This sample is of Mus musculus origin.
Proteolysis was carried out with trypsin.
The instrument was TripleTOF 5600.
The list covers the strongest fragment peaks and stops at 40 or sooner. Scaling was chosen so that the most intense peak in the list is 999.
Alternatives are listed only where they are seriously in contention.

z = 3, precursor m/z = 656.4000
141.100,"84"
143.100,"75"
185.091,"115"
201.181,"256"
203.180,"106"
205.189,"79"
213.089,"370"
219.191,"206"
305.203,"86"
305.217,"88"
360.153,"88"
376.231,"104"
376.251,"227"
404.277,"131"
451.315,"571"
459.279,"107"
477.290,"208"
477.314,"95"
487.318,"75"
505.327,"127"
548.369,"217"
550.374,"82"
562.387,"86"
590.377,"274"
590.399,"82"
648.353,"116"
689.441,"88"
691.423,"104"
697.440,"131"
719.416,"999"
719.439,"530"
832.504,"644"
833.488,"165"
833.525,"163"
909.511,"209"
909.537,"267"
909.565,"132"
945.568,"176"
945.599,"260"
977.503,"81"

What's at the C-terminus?
Lysine, K.

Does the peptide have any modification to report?
Yes. Reportable: an iTRAQ 8-plex tag on the N-terminus and an iTRAQ 8-plex tag on K12.

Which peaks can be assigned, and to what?
451.315	y1 +K[+304.2054]
550.374	y2 +V
697.440	y3 +F
909.537	y5 +PD
376.251	b1 +[+304.2054]-A
477.290	b2 +T
590.377	b3 +L
719.416	b4 +E
832.504	b5 +I
945.599	b6 +L
459.279	b2-H2O
562.387	a3
691.423	a4
360.153	internal PDF

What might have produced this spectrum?
[+304.2054]-ATLEILIPDFVK[+304.2054] - firm, 99%

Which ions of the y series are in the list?
y1, y2, y3 and y5.

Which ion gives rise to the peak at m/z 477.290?
m/z 477.290 is identified as b2, representing the first 2 residues (AT), charge 1+.

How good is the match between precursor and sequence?
Theoretical m/z = 656.4061, thus error = -9.3 ppm.